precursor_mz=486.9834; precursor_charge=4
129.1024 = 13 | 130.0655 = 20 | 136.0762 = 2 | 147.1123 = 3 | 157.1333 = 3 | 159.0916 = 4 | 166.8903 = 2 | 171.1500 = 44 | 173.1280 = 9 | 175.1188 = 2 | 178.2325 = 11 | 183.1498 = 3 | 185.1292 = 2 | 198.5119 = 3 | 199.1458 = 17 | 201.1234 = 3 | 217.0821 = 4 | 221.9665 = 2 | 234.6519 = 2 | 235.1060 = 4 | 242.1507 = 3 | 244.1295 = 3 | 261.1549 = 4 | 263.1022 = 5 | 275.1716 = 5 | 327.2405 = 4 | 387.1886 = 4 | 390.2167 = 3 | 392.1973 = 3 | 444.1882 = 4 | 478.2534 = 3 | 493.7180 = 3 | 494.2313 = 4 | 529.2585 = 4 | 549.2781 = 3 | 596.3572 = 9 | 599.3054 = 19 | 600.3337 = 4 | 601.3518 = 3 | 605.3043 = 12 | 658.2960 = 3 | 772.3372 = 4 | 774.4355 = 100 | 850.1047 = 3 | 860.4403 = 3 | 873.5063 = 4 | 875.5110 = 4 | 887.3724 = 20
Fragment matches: y1 +K (147.1123) | y2 +N (261.1549) | y3 +M (392.1973) | y4 +H (529.2585) | y5 +E (658.2960) | y6 +N (772.3372) | y7 +D (887.3724) | y7(2+) (444.1882) | y8(2+) +V (493.7180) | b3 +KVV (327.2405) | y1-18 (129.1024) | y2-17 (244.1295) | b5-18 (596.3572) | imm. W (159.0916)
Proposed sequence: KVVWTEDTVDNEHMNK
Estimated probability: 0.99
Alternative assignments: n/a
Mods: none
Elemental formula: C83H129N23O29S
Error: -0.1 ppm
Bond coverage: 9 of 15
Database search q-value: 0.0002
Measured neutral mass: 1943.904 Da
Order not fixed by the main ion series: K1-V3, W4-T8

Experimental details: The study's record names Spodoptera frugiperda and Trichoplusia ni. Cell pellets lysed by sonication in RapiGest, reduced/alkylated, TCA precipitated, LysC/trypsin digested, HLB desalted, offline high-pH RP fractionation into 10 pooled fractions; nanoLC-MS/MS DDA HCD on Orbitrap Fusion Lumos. The sample: strain: High Five; material: cells; extract: tryptic peptides, high pH reversed-phase prefractionated; method: MaxQuant Andromeda peak list, HCD FTMS. Proteins were digested with trypsin. These are deconvoluted peaks, so an ion of higher charge, the precursor included, can appear at its 1+ m/z.